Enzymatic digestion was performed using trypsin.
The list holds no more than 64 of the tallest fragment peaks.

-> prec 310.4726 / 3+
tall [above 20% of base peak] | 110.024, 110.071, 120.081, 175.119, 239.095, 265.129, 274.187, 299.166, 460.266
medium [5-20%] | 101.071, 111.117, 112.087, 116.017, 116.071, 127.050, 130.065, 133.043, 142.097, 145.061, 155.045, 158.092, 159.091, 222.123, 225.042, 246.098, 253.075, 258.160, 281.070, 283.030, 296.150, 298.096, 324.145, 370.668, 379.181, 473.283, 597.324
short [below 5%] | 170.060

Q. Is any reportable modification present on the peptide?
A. Yes, list carbamidomethylation on C3.

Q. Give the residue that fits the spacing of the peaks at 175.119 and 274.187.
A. A gap of 99.068 fits valine (V), residue mass 99.068.

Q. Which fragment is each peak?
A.
- 175.119: y1
- 274.187: y2
- 460.266: y3
- 597.324: y4
- 299.166: y4 2+
- 379.181: y5 2+
- 158.092: y1-NH3
- 222.123: y3-NH3 2+
- 370.668: y5-NH3 2+
- 155.045: b2-H2O
- 145.061: a2
- 296.150: int. HW-CO
- 298.096: int. C[+57.0215]H
- 324.145: int. HW
- 110.071: H immonium
- 112.087: R-NH3 immonium
- 133.043: C(cam) immonium
- 159.091: W immonium

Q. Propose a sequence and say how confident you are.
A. DGC[+57.0215]HWVR 0.99